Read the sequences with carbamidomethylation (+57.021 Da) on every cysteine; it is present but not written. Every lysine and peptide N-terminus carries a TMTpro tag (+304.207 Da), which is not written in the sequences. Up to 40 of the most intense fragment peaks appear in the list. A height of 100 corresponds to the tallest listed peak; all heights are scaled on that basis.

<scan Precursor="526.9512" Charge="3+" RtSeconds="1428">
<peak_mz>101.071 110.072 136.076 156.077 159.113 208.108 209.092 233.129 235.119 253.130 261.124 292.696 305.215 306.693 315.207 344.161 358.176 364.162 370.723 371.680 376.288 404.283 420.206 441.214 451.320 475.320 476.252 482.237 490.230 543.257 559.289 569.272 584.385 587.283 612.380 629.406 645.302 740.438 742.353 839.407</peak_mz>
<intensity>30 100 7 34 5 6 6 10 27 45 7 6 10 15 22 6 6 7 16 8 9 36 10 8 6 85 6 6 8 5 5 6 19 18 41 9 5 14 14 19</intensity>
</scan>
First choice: VAHQPPYTQPH
Match confidence: 0.99
Close rivals: none in contention
Molecular formula: C66[13C]7H108N18[15N]2O19 | Mass error: +2.7 ppm | Share of listed intensity explained: 86% | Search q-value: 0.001 | Protein match: Erbin (ERBIN, Q96RT1) | Position in protein: 1298-1308 | Protein's organism: Homo sapiens | Peptide ends: one end was not made by the enzyme
Marked peaks: 101.07 Q immonium, 110.07 H immonium, 136.08 Y immonium, 156.08 y1+, 233.13 internal PY-CO, 235.12 y2-H2O+, 253.13 y2+, 261.12 internal PY, 305.22 intact tag, 306.69 b3++, 358.18 internal PPY, 364.16 y3-NH3+, 370.72 b4++, 371.68 y6++, 376.29 a1+, 404.28 b1+, 420.21 y7++, 475.32 b2+, 482.24 y4+, 490.23 internal PYTQ, 584.39 a3+, 587.28 internal PPYTQ, 612.38 b3+, 645.30 y5+, 740.44 b4+, 742.35 y6+, 839.41 y7+

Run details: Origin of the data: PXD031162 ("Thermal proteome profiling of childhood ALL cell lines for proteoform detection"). The specimen is from Homo sapiens. Recorded for this sample: material: cells; health: childhood B cell precursor acute lymphoblastic leukemia; extract: soluble protein after heat treatment; fraction: 55. Digestion protease: trypsin. MS instrument: Q Exactive HF | fragmentation: HCD.